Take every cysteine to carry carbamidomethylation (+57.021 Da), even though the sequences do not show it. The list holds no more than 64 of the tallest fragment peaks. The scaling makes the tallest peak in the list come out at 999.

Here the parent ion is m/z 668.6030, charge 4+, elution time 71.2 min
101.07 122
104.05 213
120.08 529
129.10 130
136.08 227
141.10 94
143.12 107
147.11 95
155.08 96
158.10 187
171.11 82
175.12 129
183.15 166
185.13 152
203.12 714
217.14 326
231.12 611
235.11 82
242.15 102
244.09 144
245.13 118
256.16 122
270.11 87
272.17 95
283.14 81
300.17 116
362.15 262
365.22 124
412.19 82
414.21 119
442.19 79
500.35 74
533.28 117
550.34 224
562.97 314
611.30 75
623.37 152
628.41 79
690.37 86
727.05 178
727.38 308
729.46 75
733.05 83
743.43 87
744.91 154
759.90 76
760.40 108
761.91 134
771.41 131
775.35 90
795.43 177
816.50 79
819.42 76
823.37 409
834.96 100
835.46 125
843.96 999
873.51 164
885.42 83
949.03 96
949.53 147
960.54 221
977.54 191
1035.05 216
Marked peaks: y16++ (843.96), a2+ (203.12), b2+ (231.12), immonium F (120.08), internal MI-CO (217.14), y16+++ (562.97), b3+ (362.15), y20++ (1035.05), immonium M (104.05), y19++ (977.54), y15++ (795.43), y14++ (744.91), y11++ (623.37), y18++ 13C (949.53), internal QD (244.09), y1-H2O+ (129.10), y16-H2O++ 13C (835.46), y3+ (365.22), immonium Q (101.07), internal MI (245.13), internal IQ (242.15), y16-H2O++ (834.96), y18++ (949.03), internal GP (155.08), y1+ (147.11), b7+ (775.35), internal DGP (270.11), y20+++ (690.37), y21+++ (733.05), internal PTGAD (442.19)
Hits:
- MVMIQDGPLPTGADKPLRITGDAFK - very high, 99%
Formula: C118H195N31O35S2
Calculated mass: 2670.3873 Da
Share of listed intensity explained: 60%
Taxon: Homo sapiens
Order taken from the database: M1-V2, P8-L9, G12-D14, K15-D22, A23-F24
Probable second peptide in the scan: IWNLSENSTSGSTQLVLR (3+, m/z 669.01): y1+ (175.12), b2+ (300.17), b3+ (414.21), y4+ (500.35), y5+ (628.41), y8+ (873.51), y9+ (960.54)

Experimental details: The sample analysed here came from Homo sapiens. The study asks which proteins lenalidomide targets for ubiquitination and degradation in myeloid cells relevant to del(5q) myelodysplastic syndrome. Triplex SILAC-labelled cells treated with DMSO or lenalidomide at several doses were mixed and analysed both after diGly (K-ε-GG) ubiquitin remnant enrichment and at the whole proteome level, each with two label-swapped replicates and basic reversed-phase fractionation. Sample details: extract: whole proteome; method: triplex SILAC (light/medium/heavy), basic reversed-phase fractionation, Q Exactive; silac mix: light lenalidomide 1 uM, medium lenalidomide 10 uM, heavy DMSO; fraction: 20. Enzyme used for proteolysis: trypsin. The data were collected using HCD fragmentation.